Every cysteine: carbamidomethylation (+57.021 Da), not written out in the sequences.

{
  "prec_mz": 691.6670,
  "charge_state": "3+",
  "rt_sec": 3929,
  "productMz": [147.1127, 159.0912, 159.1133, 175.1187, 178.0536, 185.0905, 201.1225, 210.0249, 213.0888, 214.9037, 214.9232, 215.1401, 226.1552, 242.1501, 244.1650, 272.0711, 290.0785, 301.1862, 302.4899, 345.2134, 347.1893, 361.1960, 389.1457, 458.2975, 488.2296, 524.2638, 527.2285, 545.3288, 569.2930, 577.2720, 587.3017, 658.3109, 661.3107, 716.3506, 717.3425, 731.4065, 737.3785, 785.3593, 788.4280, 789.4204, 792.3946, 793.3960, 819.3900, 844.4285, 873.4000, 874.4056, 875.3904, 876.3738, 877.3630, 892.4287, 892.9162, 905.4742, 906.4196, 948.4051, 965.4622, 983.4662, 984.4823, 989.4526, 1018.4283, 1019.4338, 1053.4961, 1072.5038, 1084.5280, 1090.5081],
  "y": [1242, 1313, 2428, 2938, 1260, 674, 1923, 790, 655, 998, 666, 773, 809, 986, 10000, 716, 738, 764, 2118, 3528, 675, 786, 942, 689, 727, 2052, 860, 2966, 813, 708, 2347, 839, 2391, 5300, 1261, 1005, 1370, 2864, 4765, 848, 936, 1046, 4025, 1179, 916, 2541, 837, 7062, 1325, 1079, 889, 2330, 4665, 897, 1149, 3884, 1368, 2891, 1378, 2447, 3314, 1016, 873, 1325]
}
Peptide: unknown
Observed mass: 2071.979 Da

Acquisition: In terms of species, the sample is from Homo sapiens. Sample details: material: depleted plasma; treatment: adalimumab; clinical group: axial spondyloarthritis, responder. Digest: trypsin. Instrument: Q Exactive HF.